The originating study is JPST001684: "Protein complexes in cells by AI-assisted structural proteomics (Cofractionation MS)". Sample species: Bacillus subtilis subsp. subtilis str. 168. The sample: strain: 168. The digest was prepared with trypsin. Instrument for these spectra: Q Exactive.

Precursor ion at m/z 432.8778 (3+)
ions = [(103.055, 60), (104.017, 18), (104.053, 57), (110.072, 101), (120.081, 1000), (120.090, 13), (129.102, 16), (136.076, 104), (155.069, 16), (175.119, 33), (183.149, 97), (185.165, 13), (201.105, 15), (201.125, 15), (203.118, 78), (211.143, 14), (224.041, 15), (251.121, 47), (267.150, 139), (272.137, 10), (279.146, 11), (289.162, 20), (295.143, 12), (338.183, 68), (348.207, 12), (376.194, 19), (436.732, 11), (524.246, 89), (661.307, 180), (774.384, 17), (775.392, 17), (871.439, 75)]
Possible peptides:
* FFMPIHGEYR (0.99)
Modified residues: none
Molecular formula: C62H85N15O14S
Monoisotopic mass: 1295.6121 Da
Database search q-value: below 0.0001
Protein match: Ribonuclease J1 (rnjA, Q45493)
Position in protein: 385-394
Species: Bacillus subtilis
Measured neutral mass: 1295.612 Da
Residues the ladder does not order: G7-E8
Assigned peaks: immonium M 104.05; immonium H 110.07; immonium F 120.08; immonium Y 136.08; y1 175.12; internal PI-28 183.15; internal PI 211.14; a2 267.15; b2 295.14; y2 338.18; y4 524.25; y5 661.31; y6 774.38; y7 871.44